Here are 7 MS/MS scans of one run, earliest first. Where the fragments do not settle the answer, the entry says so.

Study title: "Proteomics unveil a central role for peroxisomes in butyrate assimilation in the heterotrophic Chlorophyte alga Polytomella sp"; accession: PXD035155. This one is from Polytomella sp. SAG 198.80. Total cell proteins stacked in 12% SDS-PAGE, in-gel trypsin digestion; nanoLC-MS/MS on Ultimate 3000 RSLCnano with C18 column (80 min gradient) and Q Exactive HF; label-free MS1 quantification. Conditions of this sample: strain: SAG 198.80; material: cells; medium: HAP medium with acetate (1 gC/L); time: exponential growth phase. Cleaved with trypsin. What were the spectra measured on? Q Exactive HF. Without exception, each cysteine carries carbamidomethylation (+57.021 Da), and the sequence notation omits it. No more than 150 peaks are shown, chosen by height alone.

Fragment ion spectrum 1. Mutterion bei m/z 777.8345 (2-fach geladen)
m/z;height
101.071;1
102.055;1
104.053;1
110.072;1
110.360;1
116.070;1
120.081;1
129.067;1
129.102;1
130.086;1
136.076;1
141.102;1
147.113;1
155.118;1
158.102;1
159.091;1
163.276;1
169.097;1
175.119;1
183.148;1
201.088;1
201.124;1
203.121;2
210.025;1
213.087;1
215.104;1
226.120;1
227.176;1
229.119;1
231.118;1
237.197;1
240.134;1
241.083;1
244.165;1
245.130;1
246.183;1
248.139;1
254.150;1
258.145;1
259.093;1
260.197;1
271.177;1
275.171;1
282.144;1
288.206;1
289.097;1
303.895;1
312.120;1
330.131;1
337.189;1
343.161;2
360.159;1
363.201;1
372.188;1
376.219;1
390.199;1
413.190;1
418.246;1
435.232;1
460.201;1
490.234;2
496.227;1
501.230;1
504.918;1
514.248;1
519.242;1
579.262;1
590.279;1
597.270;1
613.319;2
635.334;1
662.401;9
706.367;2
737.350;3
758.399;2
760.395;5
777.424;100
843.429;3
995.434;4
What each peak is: 147.11 is y(1) +K; 390.20 is y(3) +QD; 519.24 is y(4) +E; 590.28 is y(5) +A; 737.35 is y(6) +F; 995.43 is y(8) +EE; 231.12 is b(2) +MV; 360.16 is b(3) +E; 129.10 is y(1)-H2O; 130.09 is y(1)-NH3; 372.19 is y(3)-H2O; 501.23 is y(4)-H2O; 203.12 is a(2); 312.12 is internal-EEA-H2O; 330.13 is internal-EEA; 101.07 is imm. Q; 102.06 is imm. E; 104.05 is imm. M; 120.08 is imm. F
First choice: MVEEAEEFAEQDK, very high
Error: -0.7 ppm; Intensity explained: 10%; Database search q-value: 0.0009

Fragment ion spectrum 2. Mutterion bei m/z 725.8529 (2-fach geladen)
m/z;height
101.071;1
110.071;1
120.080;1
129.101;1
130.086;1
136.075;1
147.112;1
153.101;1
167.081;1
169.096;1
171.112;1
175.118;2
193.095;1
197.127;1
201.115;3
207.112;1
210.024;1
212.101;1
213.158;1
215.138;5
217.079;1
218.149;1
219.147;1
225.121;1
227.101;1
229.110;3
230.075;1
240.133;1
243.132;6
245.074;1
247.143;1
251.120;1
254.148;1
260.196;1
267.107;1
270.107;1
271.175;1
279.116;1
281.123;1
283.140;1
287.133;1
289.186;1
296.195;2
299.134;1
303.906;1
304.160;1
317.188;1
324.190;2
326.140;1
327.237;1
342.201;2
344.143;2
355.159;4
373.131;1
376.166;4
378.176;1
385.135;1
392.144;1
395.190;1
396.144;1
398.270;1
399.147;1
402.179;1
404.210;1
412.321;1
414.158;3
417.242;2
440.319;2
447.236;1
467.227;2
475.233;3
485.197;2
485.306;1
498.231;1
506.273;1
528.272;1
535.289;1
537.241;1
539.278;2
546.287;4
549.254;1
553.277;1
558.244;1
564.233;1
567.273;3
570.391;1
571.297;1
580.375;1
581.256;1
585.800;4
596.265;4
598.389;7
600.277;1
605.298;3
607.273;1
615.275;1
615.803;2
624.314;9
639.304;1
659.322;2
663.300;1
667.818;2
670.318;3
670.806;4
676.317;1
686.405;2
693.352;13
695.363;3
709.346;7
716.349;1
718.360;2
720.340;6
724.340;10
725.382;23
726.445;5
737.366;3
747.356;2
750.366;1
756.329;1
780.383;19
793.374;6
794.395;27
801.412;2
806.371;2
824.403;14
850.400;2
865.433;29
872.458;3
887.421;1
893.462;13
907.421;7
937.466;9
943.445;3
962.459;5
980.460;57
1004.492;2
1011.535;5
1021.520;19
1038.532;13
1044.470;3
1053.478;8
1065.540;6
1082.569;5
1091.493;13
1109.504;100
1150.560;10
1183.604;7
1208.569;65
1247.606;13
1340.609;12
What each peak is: 175.12 is y(1) +R; 304.16 is y(2) +E; 417.24 is y(3) +L; 546.29 is y(4) +E; 693.35 is y(5) +F; 794.40 is y(6) +T; 865.43 is y(7) +A; 980.46 is y(8) +D; 1109.50 is y(9) +E; 1208.57 is y(10) +V; 243.13 is b(2) +EL; 342.20 is b(3) +V; 287.13 is y(2)-NH3; 528.27 is y(4)-H2O; 962.46 is y(8)-H2O; 1091.49 is y(9)-H2O; 225.12 is b(2)-H2O; 324.19 is b(3)-H2O; 215.14 is a(2); 213.16 is internal-LV; 217.08 is internal-ED-CO; 245.07 is internal-ED; 344.14 is internal-VED; 120.08 is imm. F
First choice: ELVEDATFELER, very high
Error: -5.2 ppm; Intensity explained: 49%; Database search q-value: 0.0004

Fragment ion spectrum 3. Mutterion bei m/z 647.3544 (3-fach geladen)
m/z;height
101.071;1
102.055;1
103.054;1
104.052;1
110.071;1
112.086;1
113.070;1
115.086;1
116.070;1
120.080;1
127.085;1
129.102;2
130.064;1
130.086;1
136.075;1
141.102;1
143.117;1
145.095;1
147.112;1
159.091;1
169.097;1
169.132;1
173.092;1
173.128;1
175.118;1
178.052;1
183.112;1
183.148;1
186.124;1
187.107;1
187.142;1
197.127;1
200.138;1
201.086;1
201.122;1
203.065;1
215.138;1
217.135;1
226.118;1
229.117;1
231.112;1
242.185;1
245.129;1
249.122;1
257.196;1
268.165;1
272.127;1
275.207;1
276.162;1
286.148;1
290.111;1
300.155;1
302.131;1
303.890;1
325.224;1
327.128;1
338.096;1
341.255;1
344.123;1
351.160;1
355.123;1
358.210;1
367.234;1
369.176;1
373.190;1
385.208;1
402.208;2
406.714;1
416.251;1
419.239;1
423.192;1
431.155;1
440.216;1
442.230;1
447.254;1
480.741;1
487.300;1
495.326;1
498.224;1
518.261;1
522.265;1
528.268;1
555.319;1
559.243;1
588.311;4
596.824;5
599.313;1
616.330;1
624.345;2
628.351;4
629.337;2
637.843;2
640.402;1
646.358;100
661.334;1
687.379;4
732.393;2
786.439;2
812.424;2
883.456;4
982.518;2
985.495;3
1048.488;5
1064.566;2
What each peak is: 175.12 is y(1) +R; 416.25 is y(3) +IQ; 487.30 is y(4) +A; 616.33 is y(5) +E; 687.38 is y(6) +A; 786.44 is y(7) +V; 629.34 is y(12)²⁺; 812.42 is b(7); 406.71 is b(7)²⁺; 883.46 is b(8) +A; 442.23 is b(8)²⁺; 982.52 is b(9) +V; 286.15 is y(2)-NH3; 599.31 is y(5)-NH3; 300.16 is y(5)-NH3²⁺; 385.21 is y(7)-NH3²⁺; 120.08 is b(2)-NH3²⁺; 101.07 is imm. Q; 102.06 is imm. E; 112.09 is imm. R-NH3
First choice: RVIGQEEAVTAVAEAIQR, very high
Error: -3.8 ppm; Intensity explained: 12%; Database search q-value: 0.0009

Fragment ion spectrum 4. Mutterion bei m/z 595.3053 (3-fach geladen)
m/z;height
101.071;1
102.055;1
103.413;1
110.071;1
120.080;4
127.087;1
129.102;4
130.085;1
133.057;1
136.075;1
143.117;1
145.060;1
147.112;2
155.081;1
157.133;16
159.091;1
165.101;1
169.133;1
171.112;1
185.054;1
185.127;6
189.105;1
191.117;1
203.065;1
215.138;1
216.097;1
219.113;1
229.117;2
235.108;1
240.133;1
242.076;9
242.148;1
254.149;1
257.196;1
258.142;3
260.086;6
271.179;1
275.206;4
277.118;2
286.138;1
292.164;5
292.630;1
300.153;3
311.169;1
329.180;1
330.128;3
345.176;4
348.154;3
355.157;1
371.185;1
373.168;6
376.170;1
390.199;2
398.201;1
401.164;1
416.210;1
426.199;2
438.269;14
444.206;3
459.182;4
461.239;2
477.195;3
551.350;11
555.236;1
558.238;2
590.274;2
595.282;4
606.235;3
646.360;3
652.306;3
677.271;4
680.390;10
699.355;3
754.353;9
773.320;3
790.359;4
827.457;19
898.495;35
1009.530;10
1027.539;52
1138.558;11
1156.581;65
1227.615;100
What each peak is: 147.11 is y(1) +K; 275.21 is y(2) +K; 438.27 is y(3) +Y; 551.35 is y(4) +I; 680.39 is y(5) +E; 827.46 is y(6) +F; 898.50 is y(7) +A; 1027.54 is y(8) +E; 1156.58 is y(9) +E; 1227.62 is y(10) +A; 185.13 is b(2) +AL; 300.15 is b(3) +D; 444.21 is b(5) +SG; 129.10 is y(1)-H2O; 130.09 is y(1)-NH3; 257.20 is y(2)-H2O; 1009.53 is y(8)-H2O; 426.20 is b(5)-H2O; 157.13 is a(2); 416.21 is a(5); 143.12 is internal-GL-CO; 145.06 is internal-SG; 171.11 is internal-GL; 185.05 is internal-DS-H2O; 191.12 is internal-AF-CO; 203.07 is internal-DS; 219.11 is internal-AF; 229.12 is internal-LD; 240.13 is internal-SGL-H2O; 242.08 is internal-DSG-H2O; 242.15 is internal-GLA; 258.14 is internal-SGL; 260.09 is internal-DSG; 277.12 is internal-FE; 292.16 is internal-YK; 329.18 is internal-SGLA; 330.13 is internal-AEE; 348.15 is internal-EAF; 373.17 is internal-LDSG; 390.20 is internal-FEI; 401.16 is internal-AEEA; 461.24 is internal-AFEI; 477.20 is internal-EEAF; 102.06 is imm. E; 120.08 is imm. F; 136.08 is imm. Y
First choice: ALDSGLAEEAFEIYKK, very high
Error: -5.5 ppm; Intensity explained: 85%; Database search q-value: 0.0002

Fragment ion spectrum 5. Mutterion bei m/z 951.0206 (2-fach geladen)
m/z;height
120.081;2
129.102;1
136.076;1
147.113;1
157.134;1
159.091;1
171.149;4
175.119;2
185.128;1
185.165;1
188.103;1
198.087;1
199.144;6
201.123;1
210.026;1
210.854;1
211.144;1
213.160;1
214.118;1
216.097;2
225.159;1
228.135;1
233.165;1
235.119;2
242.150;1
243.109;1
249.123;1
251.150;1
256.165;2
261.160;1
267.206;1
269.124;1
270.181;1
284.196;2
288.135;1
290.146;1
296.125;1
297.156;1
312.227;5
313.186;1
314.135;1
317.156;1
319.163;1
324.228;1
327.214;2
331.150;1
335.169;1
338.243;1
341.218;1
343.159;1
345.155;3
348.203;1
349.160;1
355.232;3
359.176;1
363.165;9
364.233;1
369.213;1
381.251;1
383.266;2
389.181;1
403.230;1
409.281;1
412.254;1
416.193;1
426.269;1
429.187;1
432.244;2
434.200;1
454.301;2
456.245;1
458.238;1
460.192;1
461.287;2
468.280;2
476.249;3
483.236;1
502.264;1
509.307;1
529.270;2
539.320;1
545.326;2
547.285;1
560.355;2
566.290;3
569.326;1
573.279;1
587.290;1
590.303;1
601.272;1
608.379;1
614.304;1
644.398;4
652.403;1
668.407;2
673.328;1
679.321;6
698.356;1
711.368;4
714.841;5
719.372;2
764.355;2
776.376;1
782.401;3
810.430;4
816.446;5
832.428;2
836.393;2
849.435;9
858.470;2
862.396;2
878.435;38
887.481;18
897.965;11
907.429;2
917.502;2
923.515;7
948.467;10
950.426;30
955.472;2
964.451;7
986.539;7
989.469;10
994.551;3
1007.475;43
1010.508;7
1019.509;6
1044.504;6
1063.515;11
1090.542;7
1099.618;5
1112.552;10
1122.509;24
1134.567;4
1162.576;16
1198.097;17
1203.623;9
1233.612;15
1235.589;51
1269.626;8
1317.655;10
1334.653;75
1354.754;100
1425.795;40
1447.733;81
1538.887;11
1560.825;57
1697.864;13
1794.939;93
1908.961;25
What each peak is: 147.11 is y(1) +K; 319.16 is y(3) +GD; 432.24 is y(4) +I; 545.33 is y(5) +I; 644.40 is y(6) +V; 816.45 is y(8) +GD; 887.48 is y(9) +A; 986.54 is y(10) +V; 1354.75 is y(14); 1425.80 is y(15) +A; 1538.89 is y(16) +I; 216.10 is b(2) +NT; 363.17 is b(3) +F; 476.25 is b(4) +I; 547.29 is b(5) +A; 129.10 is y(1)-H2O; 198.09 is b(2)-H2O; 345.16 is b(3)-H2O; 458.24 is b(4)-H2O; 529.27 is b(5)-H2O; 188.10 is a(2); 335.17 is a(3); 228.14 is internal-VAG; 284.20 is internal-ALV; 341.22 is internal-LVAG; 343.16 is internal-VAGD; 355.23 is internal-ALVA; 369.21 is internal-IAPS; 383.27 is internal-VIIG; 468.28 is internal-PSALV; 539.32 is internal-PSALVA; 120.08 is imm. F
First choice: NTFIAPSALVAGDVIIGDK, very high
Error: -2.1 ppm; Intensity explained: 22%; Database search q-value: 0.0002

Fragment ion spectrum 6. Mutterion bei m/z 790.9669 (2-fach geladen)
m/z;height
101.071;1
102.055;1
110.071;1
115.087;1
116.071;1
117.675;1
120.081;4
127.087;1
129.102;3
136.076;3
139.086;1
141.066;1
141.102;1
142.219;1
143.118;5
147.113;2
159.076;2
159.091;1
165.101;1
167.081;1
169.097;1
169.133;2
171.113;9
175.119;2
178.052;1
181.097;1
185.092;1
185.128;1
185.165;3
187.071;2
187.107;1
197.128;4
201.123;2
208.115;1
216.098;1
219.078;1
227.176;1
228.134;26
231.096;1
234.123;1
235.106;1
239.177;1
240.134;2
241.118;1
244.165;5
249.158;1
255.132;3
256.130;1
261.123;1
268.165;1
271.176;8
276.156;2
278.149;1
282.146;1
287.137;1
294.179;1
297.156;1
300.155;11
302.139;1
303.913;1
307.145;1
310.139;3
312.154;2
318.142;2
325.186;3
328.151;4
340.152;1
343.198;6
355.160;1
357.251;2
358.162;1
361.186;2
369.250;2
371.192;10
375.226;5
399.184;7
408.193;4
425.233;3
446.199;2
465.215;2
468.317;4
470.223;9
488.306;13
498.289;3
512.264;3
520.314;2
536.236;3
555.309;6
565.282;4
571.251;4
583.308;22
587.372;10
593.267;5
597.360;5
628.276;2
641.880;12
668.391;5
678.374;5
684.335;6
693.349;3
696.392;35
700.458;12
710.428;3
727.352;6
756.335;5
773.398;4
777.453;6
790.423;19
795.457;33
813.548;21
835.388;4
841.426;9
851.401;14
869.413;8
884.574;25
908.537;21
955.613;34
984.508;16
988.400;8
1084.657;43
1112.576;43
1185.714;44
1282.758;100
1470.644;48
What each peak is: 147.11 is y(1) +K; 276.16 is y(2) +E; 375.23 is y(3) +V; 488.31 is y(4) +L; 587.37 is y(5) +V; 700.46 is y(6) +L; 813.55 is y(7) +L; 884.57 is y(8) +A; 955.61 is y(9) +A; 1084.66 is y(10) +E; 1185.71 is y(11) +T; 1282.76 is y(12) +P; 641.88 is y(12)²⁺; 171.11 is b(2) +AV; 228.13 is b(3) +G; 129.10 is y(1)-H2O; 668.39 is y(13)-H2O²⁺; 143.12 is a(2); 141.10 is internal-AP-CO; 169.10 is internal-AP; 185.13 is internal-AL; 227.18 is internal-LL; 231.10 is internal-TE; 310.14 is internal-PTE-H2O; 325.19 is internal-VGAP; 328.15 is internal-PTE; 369.25 is internal-AALL; 399.18 is internal-APTE; 470.22 is internal-PTEAA; 583.31 is internal-PTEAAL; 102.06 is imm. E
First choice: AVGAPTEAALLVLVEK, very high
Error: +0.5 ppm; Intensity explained: 48%; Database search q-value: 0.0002

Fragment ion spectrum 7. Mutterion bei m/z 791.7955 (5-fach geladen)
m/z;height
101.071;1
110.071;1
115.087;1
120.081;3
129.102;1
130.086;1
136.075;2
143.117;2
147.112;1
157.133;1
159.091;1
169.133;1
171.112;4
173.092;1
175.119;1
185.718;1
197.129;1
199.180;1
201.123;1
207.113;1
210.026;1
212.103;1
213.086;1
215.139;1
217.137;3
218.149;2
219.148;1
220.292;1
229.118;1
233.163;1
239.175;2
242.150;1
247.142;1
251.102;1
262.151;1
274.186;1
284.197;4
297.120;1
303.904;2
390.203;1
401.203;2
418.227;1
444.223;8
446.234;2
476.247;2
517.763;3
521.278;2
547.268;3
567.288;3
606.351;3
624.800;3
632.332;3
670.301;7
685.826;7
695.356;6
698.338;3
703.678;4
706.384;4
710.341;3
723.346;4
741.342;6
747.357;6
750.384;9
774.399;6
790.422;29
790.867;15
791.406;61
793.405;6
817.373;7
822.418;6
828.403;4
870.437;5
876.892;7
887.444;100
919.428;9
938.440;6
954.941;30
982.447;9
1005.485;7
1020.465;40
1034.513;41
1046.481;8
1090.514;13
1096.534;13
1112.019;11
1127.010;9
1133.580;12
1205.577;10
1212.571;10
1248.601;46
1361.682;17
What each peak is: 147.11 is y(1) +K; 218.15 is y(2) +A; 418.23 is y(4) +AE; 547.27 is y(5) +E; 887.44 is y(8) +PDK; 444.22 is y(8)²⁺; 1034.51 is y(9) +F; 517.76 is y(9)²⁺; 1133.58 is y(10) +V; 567.29 is y(10)²⁺; 1248.60 is y(11) +D; 624.80 is y(11)²⁺; 1361.68 is y(12) +I; 171.11 is b(2) +VA; 284.20 is b(3) +I; 129.10 is y(1)-H2O; 130.09 is y(1)-NH3; 201.12 is y(2)-NH3; 401.20 is y(4)-NH3; 143.12 is a(2); 173.09 is internal-TA; 213.09 is internal-PD; 219.15 is internal-VF-CO; 229.12 is internal-ID; 242.15 is internal-IQ; 247.14 is internal-VF; 670.30 is internal-PDKEAE; 101.07 is imm. Q; 110.07 is imm. H; 120.08 is imm. F
First choice: VAIM[Oxidation]GVGGLGHLAIQFAHAMGCDVTAIDVFPDKEAEAK, low; or VAIMGVGGLGHLAIQFAHAM[Oxidation]GCDVTAIDVFPDKEAEAK, low
Positional isomers that this scan does not fully resolve.